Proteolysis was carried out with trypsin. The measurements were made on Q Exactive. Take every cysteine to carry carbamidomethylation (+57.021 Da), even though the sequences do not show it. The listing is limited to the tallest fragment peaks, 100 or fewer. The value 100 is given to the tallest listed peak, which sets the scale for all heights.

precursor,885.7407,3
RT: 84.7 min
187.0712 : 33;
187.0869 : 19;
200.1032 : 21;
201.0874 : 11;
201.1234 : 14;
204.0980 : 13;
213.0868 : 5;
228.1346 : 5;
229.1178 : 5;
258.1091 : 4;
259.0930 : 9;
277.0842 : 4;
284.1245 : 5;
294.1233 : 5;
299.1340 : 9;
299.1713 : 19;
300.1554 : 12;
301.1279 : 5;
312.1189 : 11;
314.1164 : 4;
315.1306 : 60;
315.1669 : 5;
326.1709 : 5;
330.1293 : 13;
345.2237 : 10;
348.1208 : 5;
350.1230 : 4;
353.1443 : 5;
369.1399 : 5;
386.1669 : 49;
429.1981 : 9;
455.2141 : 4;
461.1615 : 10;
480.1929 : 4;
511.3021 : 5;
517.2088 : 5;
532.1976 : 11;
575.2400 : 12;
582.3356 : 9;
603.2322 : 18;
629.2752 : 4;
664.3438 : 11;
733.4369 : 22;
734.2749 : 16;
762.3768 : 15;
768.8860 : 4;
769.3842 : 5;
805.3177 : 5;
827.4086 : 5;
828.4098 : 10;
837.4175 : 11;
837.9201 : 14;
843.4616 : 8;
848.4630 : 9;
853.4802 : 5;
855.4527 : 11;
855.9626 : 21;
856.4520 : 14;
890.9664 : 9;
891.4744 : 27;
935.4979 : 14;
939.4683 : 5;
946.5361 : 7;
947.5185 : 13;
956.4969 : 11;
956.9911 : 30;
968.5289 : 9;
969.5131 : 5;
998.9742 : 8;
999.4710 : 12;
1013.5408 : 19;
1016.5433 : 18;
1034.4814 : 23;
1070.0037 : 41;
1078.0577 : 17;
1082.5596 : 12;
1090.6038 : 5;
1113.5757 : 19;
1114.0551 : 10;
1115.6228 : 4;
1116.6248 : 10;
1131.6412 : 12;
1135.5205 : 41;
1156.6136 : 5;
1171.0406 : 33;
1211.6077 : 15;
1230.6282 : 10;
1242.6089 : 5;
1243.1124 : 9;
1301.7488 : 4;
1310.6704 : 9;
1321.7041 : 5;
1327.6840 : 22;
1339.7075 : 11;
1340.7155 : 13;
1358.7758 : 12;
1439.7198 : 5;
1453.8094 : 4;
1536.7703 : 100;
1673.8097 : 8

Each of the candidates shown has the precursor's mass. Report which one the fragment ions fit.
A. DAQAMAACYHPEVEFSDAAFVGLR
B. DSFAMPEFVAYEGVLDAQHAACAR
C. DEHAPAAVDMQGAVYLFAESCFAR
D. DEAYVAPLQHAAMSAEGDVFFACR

Result: A, DAQAMAACYHPEVEFSDAAFVGLR. Totals of matched b and y ions: 21 for A, 2 for B, 0 for C and 0 for D.

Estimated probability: 99%
What each peak is: b2 = 187.0712, internal AQ = 200.1032, internal EV-CO = 201.1234, internal EV = 229.1178, internal DAA = 258.1091, internal YH = 301.1279, b3 = 315.1306, internal PEV = 326.1709, y3 = 345.2237, b4-NH3 = 369.1399, b4 = 386.1669, internal PEVE = 455.2141, internal CYH = 461.1615, b5 = 517.2088, internal ACYH = 532.1976, y7 = 733.4369, y14 2+ = 768.8860, y14 2+ iso1 = 769.3842, y15-H2O 2+ = 828.4098, y15 2+ = 837.4175, y15 2+ iso1 = 837.9201, y8 = 848.4630, y9 = 935.4979, y17 2+ = 998.9742, y17 2+ iso1 = 999.4710, y18 2+ = 1034.4814, y19 2+ = 1070.0037, y10 = 1082.5596, y20 2+ = 1135.5205, y21 2+ = 1171.0406, y11 = 1211.6077, y12 = 1310.6704, y13 = 1439.7198, y14 = 1536.7703, y15 = 1673.8097